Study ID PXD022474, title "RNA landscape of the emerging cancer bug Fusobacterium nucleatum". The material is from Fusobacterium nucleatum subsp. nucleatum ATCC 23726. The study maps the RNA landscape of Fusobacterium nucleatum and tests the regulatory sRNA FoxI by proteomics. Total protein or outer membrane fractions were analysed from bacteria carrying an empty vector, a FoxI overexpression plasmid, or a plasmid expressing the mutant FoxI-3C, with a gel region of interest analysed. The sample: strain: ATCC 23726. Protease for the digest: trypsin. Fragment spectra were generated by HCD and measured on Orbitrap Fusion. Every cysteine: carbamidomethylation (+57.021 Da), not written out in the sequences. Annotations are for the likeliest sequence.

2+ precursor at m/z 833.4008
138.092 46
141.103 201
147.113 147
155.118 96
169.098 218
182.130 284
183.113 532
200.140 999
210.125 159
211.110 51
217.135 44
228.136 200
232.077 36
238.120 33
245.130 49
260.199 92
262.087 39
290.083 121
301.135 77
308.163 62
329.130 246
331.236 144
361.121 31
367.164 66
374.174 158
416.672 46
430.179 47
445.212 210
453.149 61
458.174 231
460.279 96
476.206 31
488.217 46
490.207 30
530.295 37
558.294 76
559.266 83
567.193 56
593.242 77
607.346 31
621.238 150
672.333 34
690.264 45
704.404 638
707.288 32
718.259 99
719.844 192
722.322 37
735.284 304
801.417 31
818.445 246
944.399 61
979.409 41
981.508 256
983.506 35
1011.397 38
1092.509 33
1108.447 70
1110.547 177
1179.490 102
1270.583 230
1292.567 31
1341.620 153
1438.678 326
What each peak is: 147.11: y1 +K, 260.20: y2 +I, 331.24: y3 +A, 460.28: y4 +E, 607.35: y5 +F, 704.40: y6 +P, 818.45: y7 +N, 981.51: y8 +Y, 1110.55: y9 +E, 1270.58: y10 +C, 1341.62: y11 +A, 1438.68: y12 +P, 719.84: y12²⁺, 228.14: b2 +QV, 801.42: y7-NH3, 210.13: b2-H2O, 211.11: b2-NH3, 308.16: b3-NH3, 944.40: b8-H2O, 200.14: a2, 141.10: int PA-CO, 169.10: int PA, 217.14: int PF-CO, 232.08: int AC, 245.13: int PF, 262.09: int CE-CO, 290.08: int CE, 329.13: int PAC, 361.12: int ACE, 374.17: int PFE, 445.21: int PFEA, 453.15: int CEY, 458.17: int PACE, 488.22: int NPFE, 558.29: int PFEAI, 567.19: int CEYN, 621.24: int PACEY, 735.28: int PACEYN
Top candidate: QVPACEYNPFEAIK (secure, 99%)
Modifications: only the fixed ones
Chemical formula: C75H112N18O23S
Calculated mass: 1664.7868 Da
Precursor mass error: +0.1 ppm
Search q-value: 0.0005
Source protein: UDP-N-acetylglucosamine 4,6-dehydratase (pseB, D5RFG3)
Position in protein: 93-106
Organism: Fusobacterium nucleatum
Observed mass: 1664.787 Da